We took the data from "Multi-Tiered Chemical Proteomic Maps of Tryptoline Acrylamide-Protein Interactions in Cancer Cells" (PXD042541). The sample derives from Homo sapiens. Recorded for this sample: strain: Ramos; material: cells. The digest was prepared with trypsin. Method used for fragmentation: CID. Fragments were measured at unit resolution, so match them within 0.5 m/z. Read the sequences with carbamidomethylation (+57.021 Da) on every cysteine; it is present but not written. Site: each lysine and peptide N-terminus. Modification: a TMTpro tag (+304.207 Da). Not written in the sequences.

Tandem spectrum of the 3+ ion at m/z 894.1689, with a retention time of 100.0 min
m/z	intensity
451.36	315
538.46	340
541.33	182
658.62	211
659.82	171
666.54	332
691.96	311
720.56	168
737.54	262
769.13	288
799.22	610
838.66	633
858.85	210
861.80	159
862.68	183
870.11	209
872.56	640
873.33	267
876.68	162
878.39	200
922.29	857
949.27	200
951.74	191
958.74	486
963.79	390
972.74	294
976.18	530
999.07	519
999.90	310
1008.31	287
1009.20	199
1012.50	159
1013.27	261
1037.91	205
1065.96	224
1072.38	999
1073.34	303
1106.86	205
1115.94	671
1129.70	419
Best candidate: VLHGQEISVDVDFVTAQSK (confidence 0.99)
Chemical formula: C107[13C]14H196N26[15N]4O37; Precursor error: +4.5 ppm; Matched intensity: 55%; Bond coverage: 9 of 18; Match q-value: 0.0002; From protein: Zinc finger C3H1 domain-containing protein (ZFC3H1, O60293); Protein's organism: Homo sapiens; Residues the ladder does not order: V1-I7, S8-D10, V11-D12
Assignments: y1 = 451.36; y2 = 538.46; b7^2 = 541.33; y3 = 666.54; b10^2 = 691.96; y4-NH3 = 720.56; y4 = 737.54; b12^2 = 799.22; y5 = 838.66; b13^2 = 872.56; b14^2 = 922.29; b15-H2O^2 = 963.79; b15^2 = 972.74; b16^2 = 1008.31; b17^2 = 1072.38; b18-H2O^2 = 1106.86; b18^2 = 1115.94